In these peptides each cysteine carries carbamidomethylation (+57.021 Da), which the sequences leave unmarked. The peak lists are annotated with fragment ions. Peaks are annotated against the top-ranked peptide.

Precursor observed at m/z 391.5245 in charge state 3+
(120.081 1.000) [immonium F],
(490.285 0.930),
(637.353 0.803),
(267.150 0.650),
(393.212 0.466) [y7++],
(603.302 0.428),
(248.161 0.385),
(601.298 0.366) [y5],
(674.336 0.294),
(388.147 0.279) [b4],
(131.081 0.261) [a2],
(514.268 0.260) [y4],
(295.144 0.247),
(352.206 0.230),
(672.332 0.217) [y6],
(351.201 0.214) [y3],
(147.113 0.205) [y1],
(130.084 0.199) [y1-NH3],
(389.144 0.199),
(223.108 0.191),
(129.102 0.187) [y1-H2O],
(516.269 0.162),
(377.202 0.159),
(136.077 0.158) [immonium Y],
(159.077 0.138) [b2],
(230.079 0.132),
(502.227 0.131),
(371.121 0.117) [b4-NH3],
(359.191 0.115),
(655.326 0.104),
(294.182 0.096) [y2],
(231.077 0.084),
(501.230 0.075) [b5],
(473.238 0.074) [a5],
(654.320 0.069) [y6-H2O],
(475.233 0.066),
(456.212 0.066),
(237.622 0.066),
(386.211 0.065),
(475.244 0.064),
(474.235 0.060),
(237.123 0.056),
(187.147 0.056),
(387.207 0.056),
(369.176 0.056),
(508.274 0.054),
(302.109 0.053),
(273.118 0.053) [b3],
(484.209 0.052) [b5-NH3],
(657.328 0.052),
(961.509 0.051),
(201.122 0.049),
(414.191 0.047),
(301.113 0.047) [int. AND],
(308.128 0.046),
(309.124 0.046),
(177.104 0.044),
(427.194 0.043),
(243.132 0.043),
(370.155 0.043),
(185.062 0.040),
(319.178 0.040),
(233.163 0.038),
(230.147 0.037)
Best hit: SANDIASYGFK, 99%
Modified residues: none | Monoisotopic mass: 1171.5510 Da | Explained intensity: 41% | Bond coverage: 9 of 10 | Precursor neutral mass: 1171.552 Da

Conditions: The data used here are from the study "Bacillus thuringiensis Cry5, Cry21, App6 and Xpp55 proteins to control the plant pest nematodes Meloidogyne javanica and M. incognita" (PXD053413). The analysed material came from Bacillus thuringiensis. The study tested the toxicity of Bacillus thuringiensis crystal proteins (Cry5, Cry21, App6, Xpp55) against the root-knot nematodes Meloidogyne javanica and M. incognita, in vitro and in planta with wild Bt strains. A single proteomic run was acquired, probably to identify the crystal proteins of a Bt strain. For digestion, trypsin was used. Spectra were acquired on TripleTOF 6600.